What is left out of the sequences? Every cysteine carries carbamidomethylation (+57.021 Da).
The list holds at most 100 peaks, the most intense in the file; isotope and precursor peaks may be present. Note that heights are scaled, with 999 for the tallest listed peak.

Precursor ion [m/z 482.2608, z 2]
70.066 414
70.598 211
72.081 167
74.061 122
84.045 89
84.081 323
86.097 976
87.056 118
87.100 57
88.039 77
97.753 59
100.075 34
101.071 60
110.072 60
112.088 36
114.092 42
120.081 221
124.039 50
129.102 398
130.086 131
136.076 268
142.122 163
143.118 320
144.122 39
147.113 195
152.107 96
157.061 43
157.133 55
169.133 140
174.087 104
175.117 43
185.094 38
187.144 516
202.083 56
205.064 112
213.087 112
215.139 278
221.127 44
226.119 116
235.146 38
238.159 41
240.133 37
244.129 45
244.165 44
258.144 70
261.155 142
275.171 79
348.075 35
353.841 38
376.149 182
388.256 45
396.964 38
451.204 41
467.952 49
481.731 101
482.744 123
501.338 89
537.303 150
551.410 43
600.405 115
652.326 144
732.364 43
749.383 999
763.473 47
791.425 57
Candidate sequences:
* LTPDYLNK (secure, 99%)
Monoisotopic mass: 962.5073 Da
Precursor error: -0.3 ppm
Intensity explained: 61%
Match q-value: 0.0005
Protein: Uncharacterized protein (Fjoh_2689, A5FGF4)
Residues: 139-146
Protein's organism: Flavobacterium johnsoniae
Observed mass: 962.507 Da
Order not fixed by the main ion series: L1-T2, Y5-L6
Fragment matches: 749.38 [y6]; 86.10 [immonium L/I]; 187.14 [a2]; 70.07 [immonium P]; 129.10 [y1-H2O]; 84.08 [immonium K-NH3]; 215.14 [b2]; 136.08 [immonium Y]; 147.11 [y1]; 376.15 [int. PDY]; 537.30 [y4]; 652.33 [y5]; 261.16 [y2]; 130.09 [y1-NH3]; 74.06 [immonium T]; 87.06 [immonium N]; 213.09 [int. PD]; 88.04 [immonium D]; 87.10 [immonium L/I isotope]; 244.13 [y2-NH3]

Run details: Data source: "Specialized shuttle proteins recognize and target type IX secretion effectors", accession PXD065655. Sampled organism(s): Flavobacterium johnsoniae. Recorded for this sample: strain: CJ1827 (streptomycin-resistant derivative of ATCC 17061); material: cell lysate; medium: Casitone Yeast Extract (CYE); extract: anti-GFP co-immunoprecipitation after DSSO cross-linking. The protein sample was treated with trypsin for digestion. Instrument | Q Exactive Plus. Fragment peaks have been charge-reduced to 1+ wherever their charge could be determined.